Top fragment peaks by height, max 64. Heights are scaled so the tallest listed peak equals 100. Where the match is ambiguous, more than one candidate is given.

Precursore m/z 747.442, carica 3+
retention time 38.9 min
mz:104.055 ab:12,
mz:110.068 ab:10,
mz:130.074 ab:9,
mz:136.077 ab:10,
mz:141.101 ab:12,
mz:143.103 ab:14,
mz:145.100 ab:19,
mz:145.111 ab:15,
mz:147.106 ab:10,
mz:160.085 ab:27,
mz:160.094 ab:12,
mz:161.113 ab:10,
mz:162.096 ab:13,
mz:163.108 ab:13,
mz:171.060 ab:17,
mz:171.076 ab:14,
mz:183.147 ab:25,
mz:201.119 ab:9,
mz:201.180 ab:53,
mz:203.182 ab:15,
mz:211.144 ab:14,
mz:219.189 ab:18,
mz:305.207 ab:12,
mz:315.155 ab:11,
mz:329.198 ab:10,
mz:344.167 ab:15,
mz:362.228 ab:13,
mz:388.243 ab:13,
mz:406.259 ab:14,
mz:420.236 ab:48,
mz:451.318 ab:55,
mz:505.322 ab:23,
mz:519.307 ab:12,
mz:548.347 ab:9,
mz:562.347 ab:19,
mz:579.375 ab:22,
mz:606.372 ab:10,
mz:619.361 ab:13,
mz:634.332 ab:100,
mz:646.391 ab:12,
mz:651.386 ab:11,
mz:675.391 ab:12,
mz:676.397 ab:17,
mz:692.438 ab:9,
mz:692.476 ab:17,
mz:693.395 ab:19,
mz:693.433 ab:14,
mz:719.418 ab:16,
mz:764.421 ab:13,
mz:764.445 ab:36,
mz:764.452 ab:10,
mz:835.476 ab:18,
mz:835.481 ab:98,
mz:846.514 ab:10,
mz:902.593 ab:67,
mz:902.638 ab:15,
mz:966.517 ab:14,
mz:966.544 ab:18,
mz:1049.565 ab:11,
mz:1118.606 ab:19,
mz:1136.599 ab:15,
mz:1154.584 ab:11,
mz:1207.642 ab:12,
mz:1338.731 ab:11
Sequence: [iTRAQ8plex]-TVTSAAMTSALPIIQK[iTRAQ8plex] (confident)
PTMs: an iTRAQ 8-plex tag on the N-terminus and an iTRAQ 8-plex tag on K16; Calculated monoisotopic mass: 2239.3071 Da; Intensity explained: 37%; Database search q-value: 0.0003; From protein: Perilipin-2 (Plin2, P43883); Position in protein: 56-71; Neutral mass: 2239.304 Da; Order taken from the database: T8-S9, A10-L11, P12-I14
Matched peaks:
imm M	104.055
b1	406.259
y1	451.318
b2	505.322
y2-NH3	562.347
y2	579.375
b3	606.372
b4-H2O	675.391
b4	693.395
b5	764.445
b6	835.481
y5	902.593
b7	966.517
b8-H2O	1049.565
b9-H2O	1136.599
b9	1154.584
b10-H2O	1207.642
b11	1338.731

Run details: Sampled organism(s): Mus musculus. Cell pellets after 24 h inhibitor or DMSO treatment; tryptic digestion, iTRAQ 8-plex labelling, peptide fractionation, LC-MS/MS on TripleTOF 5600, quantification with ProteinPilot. The sample was digested using trypsin. Which instrument? TripleTOF 5600.